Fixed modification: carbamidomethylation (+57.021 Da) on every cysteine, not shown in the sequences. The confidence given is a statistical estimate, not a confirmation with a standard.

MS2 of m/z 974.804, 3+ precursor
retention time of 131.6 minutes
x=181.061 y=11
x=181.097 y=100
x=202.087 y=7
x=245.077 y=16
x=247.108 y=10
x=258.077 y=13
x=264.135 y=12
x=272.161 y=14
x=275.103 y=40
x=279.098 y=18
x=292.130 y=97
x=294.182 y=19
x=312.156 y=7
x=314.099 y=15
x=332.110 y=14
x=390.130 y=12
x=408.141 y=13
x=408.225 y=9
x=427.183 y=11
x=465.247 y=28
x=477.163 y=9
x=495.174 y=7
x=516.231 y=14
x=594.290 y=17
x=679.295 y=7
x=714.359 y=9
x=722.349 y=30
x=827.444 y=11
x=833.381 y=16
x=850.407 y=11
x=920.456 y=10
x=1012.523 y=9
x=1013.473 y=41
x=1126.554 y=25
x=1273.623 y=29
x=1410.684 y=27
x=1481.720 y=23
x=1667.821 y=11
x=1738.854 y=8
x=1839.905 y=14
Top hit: YQYDESLAITASVAHFIYQGAEGNFK, high
Formula: C134H192N32O42
Monoisotopic mass: 2921.3872 Da
Share of listed intensity explained: 74%
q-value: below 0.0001
Species: Fusobacterium nucleatum
Residues whose order the peaks leave open: Y1-Q2, Y3-L7, A8-I9, S12-V13, G20-A21, F25-K26
Peak identities: b2 at 292.130; y9 at 1013.473; b2-NH3 at 275.103; y7 at 722.349; y11 at 1273.623; y4 at 465.247; y12 at 1410.684; y10 at 1126.554; y13 at 1481.720; y2 at 294.182; internal YD at 279.098; y5 at 594.290; internal DE at 245.077; y8-NH3 at 833.381; internal DES-H2O at 314.099; internal DES at 332.110; y17 at 1839.905; internal SLA at 272.161; internal YDE at 408.141; a2 at 264.135; internal YDE-H2O at 390.130; y8 at 850.407; y15 at 1667.821; y17^2 at 920.456; y3 at 408.225; y19^2 at 1012.523; y16 at 1738.854; internal YDES at 495.174

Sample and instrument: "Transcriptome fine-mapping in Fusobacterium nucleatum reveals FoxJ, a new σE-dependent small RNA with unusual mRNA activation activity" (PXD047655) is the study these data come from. The origin of the sample is Fusobacterium nucleatum subsp. nucleatum ATCC 23726. Conditions of this sample: strain: ATCC 23726; material: cells; genome: NZ_CP028109.1. The digest was prepared with trypsin. Note that the data were acquired on Orbitrap Fusion with HCD fragmentation.